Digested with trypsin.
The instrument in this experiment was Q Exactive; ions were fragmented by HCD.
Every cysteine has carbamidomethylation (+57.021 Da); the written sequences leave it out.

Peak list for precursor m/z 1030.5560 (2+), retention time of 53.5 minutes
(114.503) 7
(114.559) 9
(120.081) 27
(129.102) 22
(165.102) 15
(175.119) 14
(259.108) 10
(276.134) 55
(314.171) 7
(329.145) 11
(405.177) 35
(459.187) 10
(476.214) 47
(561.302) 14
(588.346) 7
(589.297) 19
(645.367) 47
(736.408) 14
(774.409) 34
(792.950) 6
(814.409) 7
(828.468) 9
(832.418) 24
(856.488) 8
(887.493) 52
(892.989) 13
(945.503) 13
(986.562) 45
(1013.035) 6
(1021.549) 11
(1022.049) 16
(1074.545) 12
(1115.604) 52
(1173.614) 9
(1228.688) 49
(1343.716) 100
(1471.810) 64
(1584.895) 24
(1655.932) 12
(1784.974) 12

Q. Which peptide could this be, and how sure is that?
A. FQEALKDLEVLEGGAATLR (confidence 0.99)

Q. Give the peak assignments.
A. 120.081 immonium F, 175.119 y1, 259.108 b2-NH3, 276.134 b2, 314.171 int EAL, 329.145 int QEA, 405.177 b3, 459.187 b4-NH3, 476.214 b4, 561.302 a5, 588.346 y6, 589.297 b5, 645.367 y7, 736.408 y14^2+, 774.409 y8, 792.950 y15^2+, 814.409 b7-H2O, 828.468 y16^2+, 832.418 b7, 887.493 y9, 892.989 y17^2+, 945.503 b8, 986.562 y10, 1021.549 precursor-H2O^2+, 1022.049 precursor-NH3^2+, 1074.545 b9, 1115.604 y11, 1173.614 b10, 1228.688 y12, 1343.716 y13, 1471.810 y14, 1584.895 y15, 1655.932 y16, 1784.974 y17

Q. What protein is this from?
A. Obscurin (OBSCN, Q5VST9), residues 3187 to 3205.

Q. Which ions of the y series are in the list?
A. y1, y6, y7, y8, y9, y10, y11, y12, y13, y14, y15, y16 and y17.

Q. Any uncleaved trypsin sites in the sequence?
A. The chain stayed uncut after K6, which makes 1.